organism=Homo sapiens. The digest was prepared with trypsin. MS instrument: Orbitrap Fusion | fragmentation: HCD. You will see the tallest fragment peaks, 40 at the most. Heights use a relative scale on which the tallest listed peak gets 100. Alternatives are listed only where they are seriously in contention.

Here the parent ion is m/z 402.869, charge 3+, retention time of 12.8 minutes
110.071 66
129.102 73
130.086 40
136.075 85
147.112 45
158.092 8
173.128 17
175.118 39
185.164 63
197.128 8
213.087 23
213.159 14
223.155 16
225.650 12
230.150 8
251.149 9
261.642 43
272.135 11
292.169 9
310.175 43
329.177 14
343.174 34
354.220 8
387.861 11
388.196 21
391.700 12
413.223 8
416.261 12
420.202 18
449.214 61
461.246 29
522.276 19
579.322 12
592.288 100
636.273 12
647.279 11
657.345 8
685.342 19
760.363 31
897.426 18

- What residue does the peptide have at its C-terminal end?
  That is lysine (K).

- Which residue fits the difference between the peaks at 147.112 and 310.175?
  Spacing 163.063 -> tyrosine (Y), residue mass 163.063.

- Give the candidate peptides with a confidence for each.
  HLRDYPDYK (secure, 99%)

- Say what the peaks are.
  136.075 [imm Y] | 129.102 [y1-H2O] | 110.071 [imm H] | 449.214 [b7(2+)] | 147.112 [y1] | 261.642 [b4(2+)] | 310.175 [y2] | 130.086 [y1-NH3] | 343.174 [b5(2+)] | 213.087 [int PD] | 522.276 [b4] | 685.342 [b5] | 897.426 [b7] | 223.155 [a2] | 391.700 [b6(2+)] | 272.135 [int RD] | 251.149 [b2] | 657.345 [a5]

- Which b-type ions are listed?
  b2, b4, b5, b6 and b7.

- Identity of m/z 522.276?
  Identity of m/z 522.276: b4 - the first 4 residues (HLRD), charge 1+.